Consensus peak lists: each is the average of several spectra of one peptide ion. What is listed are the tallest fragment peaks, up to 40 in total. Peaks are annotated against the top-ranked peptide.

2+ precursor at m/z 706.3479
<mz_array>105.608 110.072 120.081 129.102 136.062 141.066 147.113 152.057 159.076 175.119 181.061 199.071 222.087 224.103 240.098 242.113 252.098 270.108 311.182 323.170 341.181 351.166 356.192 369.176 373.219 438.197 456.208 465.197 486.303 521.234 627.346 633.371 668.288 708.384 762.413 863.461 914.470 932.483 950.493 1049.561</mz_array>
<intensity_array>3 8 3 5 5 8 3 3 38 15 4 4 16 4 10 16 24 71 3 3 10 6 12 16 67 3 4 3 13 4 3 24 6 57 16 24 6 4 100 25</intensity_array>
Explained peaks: y8 at 950.49 | y3 at 373.22 | y9 at 1049.56 | y5 at 633.37 | y7 at 863.46 | y6 at 762.41 | y1 at 175.12 | y4 at 486.30 | y3-NH3 at 356.19 | y8-H2O at 932.48 | int. STEF at 465.20 | Imm-F at 120.08
Proposed peptide: M(+15.99)SQVSTEFIPTR (0.99)
Explained intensity: 47% | Bonds covered: 8 of 11 | Protein match: Molybdenum cofactor biosynthesis protein B (moaB, P0AEZ9) | Location: 1-12 | Protein's organism: Escherichia coli | Order not fixed by the main ion series: M1-Q3, P10-T11

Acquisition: Sampled organism(s): Escherichia coli. Fragmentation: HCD.